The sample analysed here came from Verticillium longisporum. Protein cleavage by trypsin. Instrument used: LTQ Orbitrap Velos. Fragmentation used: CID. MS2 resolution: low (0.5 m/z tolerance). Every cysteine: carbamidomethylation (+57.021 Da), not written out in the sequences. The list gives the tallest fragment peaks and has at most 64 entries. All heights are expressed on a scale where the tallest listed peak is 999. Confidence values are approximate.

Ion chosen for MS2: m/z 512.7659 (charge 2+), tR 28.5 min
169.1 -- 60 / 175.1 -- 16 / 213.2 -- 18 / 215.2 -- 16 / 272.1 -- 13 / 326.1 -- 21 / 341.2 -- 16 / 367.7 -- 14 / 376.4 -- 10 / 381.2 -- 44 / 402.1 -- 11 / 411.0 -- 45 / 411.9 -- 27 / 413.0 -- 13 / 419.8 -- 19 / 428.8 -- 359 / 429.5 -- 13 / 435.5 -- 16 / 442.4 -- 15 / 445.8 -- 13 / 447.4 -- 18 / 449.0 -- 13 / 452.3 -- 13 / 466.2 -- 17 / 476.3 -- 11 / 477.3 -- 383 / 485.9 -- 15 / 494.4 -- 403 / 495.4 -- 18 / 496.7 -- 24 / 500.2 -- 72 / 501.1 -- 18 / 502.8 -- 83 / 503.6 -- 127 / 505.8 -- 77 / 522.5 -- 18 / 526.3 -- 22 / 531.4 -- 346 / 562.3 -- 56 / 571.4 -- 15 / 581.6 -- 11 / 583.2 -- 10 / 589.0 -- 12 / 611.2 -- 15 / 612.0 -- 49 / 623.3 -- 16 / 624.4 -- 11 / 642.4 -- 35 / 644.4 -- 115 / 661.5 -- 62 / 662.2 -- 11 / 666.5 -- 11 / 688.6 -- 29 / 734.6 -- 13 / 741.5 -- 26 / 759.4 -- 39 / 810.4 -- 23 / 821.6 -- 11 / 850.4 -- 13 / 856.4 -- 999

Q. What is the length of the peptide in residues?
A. 9 residues.

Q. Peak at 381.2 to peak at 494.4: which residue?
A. A residue mass of 113.1, that of leucine or isoleucine (L/I), matches the observed gap of 113.2.

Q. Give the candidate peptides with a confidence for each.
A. APPDIPCVR - 99%

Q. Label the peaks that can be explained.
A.
| m/z | ion |
|---|---|
| 169.1 | b2 |
| 381.2 | b4 |
| 428.8 | y7++ |
| 477.3 | y8++ |
| 494.4 | b5 |
| 495.4 | b5 isotope |
| 503.6 | precursor-H2O++ |
| 531.4 | y4 |
| 644.4 | y5 |
| 741.5 | y6-H2O |
| 759.4 | y6 |
| 856.4 | y7 |

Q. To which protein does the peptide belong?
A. Uncharacterized protein (HYQ45_014569, A0A8I2ZA74), residues 165 to 173; the same sequence is also encoded elsewhere (other genes: 4).

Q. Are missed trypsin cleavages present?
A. No.

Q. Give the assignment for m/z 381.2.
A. The peak at m/z 381.2 comes from b4, that is, the first 4 residues (APPD), charge 1+.